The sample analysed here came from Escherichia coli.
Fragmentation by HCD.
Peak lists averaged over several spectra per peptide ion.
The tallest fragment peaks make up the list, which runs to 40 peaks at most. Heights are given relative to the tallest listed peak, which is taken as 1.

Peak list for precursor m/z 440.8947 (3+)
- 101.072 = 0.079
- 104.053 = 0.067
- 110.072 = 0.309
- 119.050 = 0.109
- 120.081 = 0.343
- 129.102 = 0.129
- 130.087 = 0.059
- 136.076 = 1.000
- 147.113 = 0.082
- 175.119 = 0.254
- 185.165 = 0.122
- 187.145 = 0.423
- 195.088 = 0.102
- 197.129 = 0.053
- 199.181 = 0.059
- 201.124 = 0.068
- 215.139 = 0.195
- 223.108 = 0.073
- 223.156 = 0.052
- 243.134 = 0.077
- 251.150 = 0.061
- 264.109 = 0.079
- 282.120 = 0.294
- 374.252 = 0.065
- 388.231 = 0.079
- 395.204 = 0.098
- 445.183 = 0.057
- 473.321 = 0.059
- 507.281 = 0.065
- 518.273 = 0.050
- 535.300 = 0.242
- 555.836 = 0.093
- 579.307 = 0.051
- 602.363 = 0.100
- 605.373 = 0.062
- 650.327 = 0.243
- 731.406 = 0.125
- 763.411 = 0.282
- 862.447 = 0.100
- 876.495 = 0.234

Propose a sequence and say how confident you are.
1) YSGHLIDFNVR | almost certain, 99%

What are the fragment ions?
175.12 is y1; 388.23 is y3; 535.30 is y4; 650.33 is y5; 763.41 is y6; 876.50 is y7; 507.28 is y8^2; 579.31 is y10^2; 445.18 is b4; 518.27 is y4-NH3; 223.11 is a2; 195.09 is int. GH; 223.16 is int. HL-CO; 251.15 is int. HL; 264.11 is int. SGH-H2O; 282.12 is int. SGH; 395.20 is int. SGHL; 110.07 is imm. H; 120.08 is imm. F; 136.08 is imm. Y

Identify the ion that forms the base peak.
Assignment for m/z 136.076: imm. Y, i.e. the immonium ion of tyrosine.

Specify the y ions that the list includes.
y1, y3, y4, y5, y6, y7, y8 and y10.

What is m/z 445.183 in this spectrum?
The signal at m/z 445.183 is annotated b4: the first 4 residues (YSGH), charge 1+.

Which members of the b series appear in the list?
b4.